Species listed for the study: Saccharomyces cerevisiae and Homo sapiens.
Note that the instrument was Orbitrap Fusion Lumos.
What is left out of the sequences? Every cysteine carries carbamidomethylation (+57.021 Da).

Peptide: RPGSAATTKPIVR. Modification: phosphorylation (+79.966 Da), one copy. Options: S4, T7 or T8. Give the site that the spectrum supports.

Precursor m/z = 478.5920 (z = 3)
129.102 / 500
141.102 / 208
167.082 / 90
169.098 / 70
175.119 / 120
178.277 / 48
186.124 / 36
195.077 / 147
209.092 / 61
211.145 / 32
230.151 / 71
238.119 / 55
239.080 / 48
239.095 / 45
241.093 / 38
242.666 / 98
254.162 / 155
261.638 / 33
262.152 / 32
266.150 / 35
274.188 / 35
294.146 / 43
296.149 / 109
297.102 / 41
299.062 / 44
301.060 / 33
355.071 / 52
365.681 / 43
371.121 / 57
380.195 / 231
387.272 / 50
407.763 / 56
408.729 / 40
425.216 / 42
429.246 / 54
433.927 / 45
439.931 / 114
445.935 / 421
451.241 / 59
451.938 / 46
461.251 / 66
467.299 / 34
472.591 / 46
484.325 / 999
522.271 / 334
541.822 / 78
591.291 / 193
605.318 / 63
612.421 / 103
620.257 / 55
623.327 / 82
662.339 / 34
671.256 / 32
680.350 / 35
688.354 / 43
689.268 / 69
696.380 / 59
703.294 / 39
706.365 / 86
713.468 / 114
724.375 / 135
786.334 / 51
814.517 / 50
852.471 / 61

The location is S4: RPGS(ph)AATTKPIVR. The signal assigned to y7(2+) at 407.763, b6 at 620.257 and y7 at 814.517 is compatible with S4 and not with T7. It is S4, and not T8, that fits y7(2+) at 407.763, b6 at 620.257 and y6 at 713.468.

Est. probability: 99%
Labelled peaks:
mz,ion
175.12,y1
274.19,y2
387.27,y3
484.33,y4
242.67,y4(2+)
612.42,y5
713.47,y6
814.52,y7
407.76,y7(2+)
254.16,b2
620.26,b6
467.30,y4-NH3
541.82,y11-H3PO4(2+)
451.24,b5-H3PO4
623.33,b7-H3PO4
703.29,b7-H2O
724.38,b8-H3PO4
852.47,b9-H3PO4
445.94,p-H3PO4(3+)
472.59,p-H2O(3+)
211.15,internal PI
230.15,internal TK